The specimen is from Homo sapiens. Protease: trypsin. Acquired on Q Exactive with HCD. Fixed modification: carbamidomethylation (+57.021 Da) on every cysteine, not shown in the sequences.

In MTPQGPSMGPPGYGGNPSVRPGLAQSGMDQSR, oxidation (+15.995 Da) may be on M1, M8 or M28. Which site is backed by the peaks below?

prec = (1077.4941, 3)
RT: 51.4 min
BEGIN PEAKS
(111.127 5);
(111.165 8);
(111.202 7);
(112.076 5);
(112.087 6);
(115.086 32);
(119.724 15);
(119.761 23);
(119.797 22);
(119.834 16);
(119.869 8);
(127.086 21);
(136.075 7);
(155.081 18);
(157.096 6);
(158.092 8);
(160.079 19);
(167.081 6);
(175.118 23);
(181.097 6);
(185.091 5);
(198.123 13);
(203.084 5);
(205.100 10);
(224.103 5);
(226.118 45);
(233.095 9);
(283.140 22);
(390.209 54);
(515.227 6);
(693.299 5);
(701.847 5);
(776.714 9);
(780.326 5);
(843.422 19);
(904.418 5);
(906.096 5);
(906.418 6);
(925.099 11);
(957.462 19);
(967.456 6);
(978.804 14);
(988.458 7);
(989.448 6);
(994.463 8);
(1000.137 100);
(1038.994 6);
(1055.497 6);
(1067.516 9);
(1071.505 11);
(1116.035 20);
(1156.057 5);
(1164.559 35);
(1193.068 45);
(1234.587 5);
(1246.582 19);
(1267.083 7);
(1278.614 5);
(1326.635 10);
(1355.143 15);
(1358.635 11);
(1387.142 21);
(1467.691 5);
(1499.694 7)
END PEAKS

For b2 at 233.095, y27 2+ at 1358.635 and y28 2+ at 1387.142, M8 gives a match and placement on M1 gives none. Fits M8, not M28: y22 2+ at 1116.035, y23 2+ at 1164.559 and y24 2+ at 1193.068. So it is M8: MTPQGPSM[Oxidation]GPPGYGGNPSVRPGLAQSGMDQSR.

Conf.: secure
Annotation: {"Imm-R-NH3": 112.087, "Imm-Y": 136.075, "y1-NH3": 158.092, "y1": 175.118, "a2": 205.100, "b2": 233.095, "internal PQG": 283.140, "y3": 390.209, "b5": 515.227, "y6": 693.299, "y13 2+": 701.847, "y7": 780.326, "y16 2+": 843.422, "y19 2+": 957.462, "y30 3+": 1000.137, "y20 2+": 1038.994, "y21 2+": 1067.516, "y22 2+": 1116.035, "y23 2+": 1164.559, "y24 2+": 1193.068, "y12": 1246.582, "y27-CH4SO 2+": 1326.635, "y28-CH4SO 2+": 1355.143, "y27 2+": 1358.635, "y28 2+": 1387.142, "y30-CH4SO 2+": 1467.691, "y30 2+": 1499.694}